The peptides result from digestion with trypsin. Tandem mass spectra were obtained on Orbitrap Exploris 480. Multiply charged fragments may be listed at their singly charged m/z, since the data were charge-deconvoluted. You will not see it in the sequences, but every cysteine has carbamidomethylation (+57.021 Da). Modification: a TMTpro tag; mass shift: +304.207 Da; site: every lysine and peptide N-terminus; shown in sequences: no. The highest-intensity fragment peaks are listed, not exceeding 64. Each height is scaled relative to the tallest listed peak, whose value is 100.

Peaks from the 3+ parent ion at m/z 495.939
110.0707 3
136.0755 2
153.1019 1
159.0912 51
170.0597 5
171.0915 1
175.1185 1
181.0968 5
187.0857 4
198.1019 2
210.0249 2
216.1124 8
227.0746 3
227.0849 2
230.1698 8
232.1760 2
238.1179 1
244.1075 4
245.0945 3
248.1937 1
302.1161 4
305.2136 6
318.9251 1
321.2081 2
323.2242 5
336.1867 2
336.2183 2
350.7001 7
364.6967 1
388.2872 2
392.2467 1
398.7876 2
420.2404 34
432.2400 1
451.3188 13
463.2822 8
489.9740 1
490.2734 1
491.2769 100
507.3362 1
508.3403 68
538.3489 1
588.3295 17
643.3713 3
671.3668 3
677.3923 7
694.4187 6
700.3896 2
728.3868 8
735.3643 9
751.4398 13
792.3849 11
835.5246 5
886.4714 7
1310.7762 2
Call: DAPM[Oxidation]GWGK (0.99)
Mods: oxidation on M4
Elemental formula: C54[13C]14H106N12[15N]4O18S
Calculated mass: 1484.7943 Da
Cleavages seen: 7 of 7
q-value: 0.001
Measured neutral mass: 1484.795 Da
Order not fixed by the main ion series: none
What each peak is: 491.2769 [b2], 508.3403 [y2], 159.0912 [imm(W)], 420.2404 [b1], 588.3295 [b3], 451.3188 [y1], 751.4398 [y4], 792.3849 [b5], 735.3643 [b4], 728.3868 [b5-CH4SO], 216.1124 [GW-CO internal], 463.2822 [a2], 677.3923 [y3-NH3], 305.2136 [tag ion], 694.4187 [y3], 244.1075 [GW internal], 302.1161 [PM[Oxidation]G internal], 245.0945 [PM[Oxidation] internal], 671.3668 [b4-CH4SO], 392.2467 [a1]